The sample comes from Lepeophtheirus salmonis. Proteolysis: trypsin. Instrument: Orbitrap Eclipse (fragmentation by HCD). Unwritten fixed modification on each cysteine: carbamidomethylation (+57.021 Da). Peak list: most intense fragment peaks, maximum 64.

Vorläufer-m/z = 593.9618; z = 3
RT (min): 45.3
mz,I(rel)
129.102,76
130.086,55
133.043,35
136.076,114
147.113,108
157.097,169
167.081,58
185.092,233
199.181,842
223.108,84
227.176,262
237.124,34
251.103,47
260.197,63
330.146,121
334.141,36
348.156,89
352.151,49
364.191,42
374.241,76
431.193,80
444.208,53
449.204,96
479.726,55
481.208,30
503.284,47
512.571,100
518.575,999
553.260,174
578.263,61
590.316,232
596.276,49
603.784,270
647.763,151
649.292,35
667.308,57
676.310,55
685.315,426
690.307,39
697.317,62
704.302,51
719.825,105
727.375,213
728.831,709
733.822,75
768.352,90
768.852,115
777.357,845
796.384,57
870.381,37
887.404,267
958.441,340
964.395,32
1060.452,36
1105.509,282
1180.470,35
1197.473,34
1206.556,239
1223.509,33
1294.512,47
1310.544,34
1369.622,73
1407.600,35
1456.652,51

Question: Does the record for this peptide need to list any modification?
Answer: The answer is no.

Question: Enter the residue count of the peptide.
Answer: Length: 15 residues.

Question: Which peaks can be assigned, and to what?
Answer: 518.575 is y13³⁺, 777.357 is y13²⁺, 199.181 is a2, 728.831 is y12²⁺, 685.315 is y11²⁺, 958.441 is y8, 1105.509 is y9, 603.784 is y10²⁺, 887.404 is y7, 227.176 is b2, 1206.556 is y10, 185.092 is internal PS, 590.316 is y5, 727.375 is y6, 553.260 is y9²⁺, 157.097 is internal PS-CO, 330.146 is internal PSY-H2O, 768.852 is y13-NH3²⁺, 136.076 is Y immonium, 147.113 is y1, 719.825 is y12-H2O²⁺, 449.204 is internal PSYT, 768.352 is y13-H2O²⁺, 348.156 is internal PSY, 223.108 is internal SY-CO, 374.241 is y3, 129.102 is y1-H2O, 1369.622 is y11, 260.197 is y2, 167.081 is internal PS-H2O, 667.308 is internal PSYTFA, 676.310 is y11-H2O²⁺, 479.726 is y8²⁺, 130.086 is y1-NH3, 444.208 is y7²⁺, 1456.652 is y12, 352.151 is internal SYT, 596.276 is internal PSYTF, 503.284 is y4, 251.103 is internal SY, 364.191 is y6²⁺, 870.381 is y7-NH3, 334.141 is internal SYT-H2O, 133.043 is C(cam) immonium

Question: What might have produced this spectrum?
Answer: LLPSYTFACHSENLK
Posterior probability: 0.99